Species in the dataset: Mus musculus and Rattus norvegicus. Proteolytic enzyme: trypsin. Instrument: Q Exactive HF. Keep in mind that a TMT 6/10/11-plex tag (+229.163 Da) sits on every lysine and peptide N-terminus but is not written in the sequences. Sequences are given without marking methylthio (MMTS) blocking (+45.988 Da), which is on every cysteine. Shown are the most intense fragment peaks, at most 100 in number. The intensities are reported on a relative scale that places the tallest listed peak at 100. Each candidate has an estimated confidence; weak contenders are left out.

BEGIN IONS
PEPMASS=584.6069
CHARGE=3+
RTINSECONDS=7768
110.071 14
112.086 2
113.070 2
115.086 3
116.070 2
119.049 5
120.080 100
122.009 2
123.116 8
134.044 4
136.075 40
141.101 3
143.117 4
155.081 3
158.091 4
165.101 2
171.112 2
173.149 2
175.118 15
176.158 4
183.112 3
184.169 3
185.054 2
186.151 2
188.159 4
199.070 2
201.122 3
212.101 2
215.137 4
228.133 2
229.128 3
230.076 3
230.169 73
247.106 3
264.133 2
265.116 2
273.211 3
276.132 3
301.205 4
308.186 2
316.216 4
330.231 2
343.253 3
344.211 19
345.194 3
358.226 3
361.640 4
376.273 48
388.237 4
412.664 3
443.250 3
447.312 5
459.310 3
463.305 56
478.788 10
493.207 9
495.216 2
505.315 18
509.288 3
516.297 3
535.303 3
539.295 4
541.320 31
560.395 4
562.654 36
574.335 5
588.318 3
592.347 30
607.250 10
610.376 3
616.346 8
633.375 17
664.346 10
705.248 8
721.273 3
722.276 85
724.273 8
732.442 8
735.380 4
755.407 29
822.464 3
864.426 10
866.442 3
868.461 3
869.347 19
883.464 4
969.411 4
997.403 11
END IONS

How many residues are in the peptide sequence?
10 residues.

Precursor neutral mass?
1750.799 Da, from (m/z − 1.00728) × 3.

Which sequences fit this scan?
{"NCNDFQYESK": "confident"}

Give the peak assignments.
Imm-F (120.080), Imm-Y (136.075), int(ND) (230.076), tag ion (230.169), int(FQ) (276.132), a1 (316.216), b1 (344.211), y1 (376.273), y2 (463.305), b2 (493.207), y3-H2O (574.335), y3 (592.347), b3 (607.250), b4-NH3 (705.248), b4 (722.276), y4 (755.407), y5-NH3 (866.442), b5 (869.347), y5 (883.464), a6 (969.411), b6 (997.403)